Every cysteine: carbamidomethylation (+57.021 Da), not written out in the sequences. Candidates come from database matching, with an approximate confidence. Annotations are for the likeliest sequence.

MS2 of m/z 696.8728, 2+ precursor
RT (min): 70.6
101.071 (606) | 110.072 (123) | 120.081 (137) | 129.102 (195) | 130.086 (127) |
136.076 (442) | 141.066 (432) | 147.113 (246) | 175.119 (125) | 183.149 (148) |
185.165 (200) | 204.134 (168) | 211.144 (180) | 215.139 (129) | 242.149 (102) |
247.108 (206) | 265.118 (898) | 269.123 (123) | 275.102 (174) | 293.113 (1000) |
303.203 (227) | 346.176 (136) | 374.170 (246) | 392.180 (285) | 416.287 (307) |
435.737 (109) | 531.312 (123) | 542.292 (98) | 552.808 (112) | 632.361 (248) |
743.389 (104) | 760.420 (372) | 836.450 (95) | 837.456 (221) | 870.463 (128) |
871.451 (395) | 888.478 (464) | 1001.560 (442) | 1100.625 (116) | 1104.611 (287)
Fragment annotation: immonium Q = 101.071, y1-H2O = 129.102, y1-NH3 = 130.086, immonium Y = 136.076, y1 = 147.113, int IQ = 242.149, a2 = 265.118, b2-H2O = 275.102, b2 = 293.113, y3 = 303.203, b3-H2O = 374.170, b3 = 392.180, y4 = 416.287, y8-H2O 2+ = 435.737, y5 = 531.312, y6 = 632.361, y7-NH3 = 743.389, y7 = 760.420, y8-H2O = 870.463, y8-NH3 = 871.451, y8 = 888.478, y9 = 1001.560, y10 = 1100.625
Peptide call: EYVIQQTDLGVK [0.99]
Precursor error: +1.0 ppm | Explained intensity: 72% | Bonds covered: 9 of 11 | Residues whose order the peaks leave open: E1-Y2, G10-V11

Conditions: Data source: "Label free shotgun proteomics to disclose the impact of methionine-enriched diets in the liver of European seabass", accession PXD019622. Organism: Dicentrarchus labrax. Experimental condition: material: liver; time: 85 days of feeding. Proteins were proteolysed with trypsin. Instrument of acquisition: Q Exactive.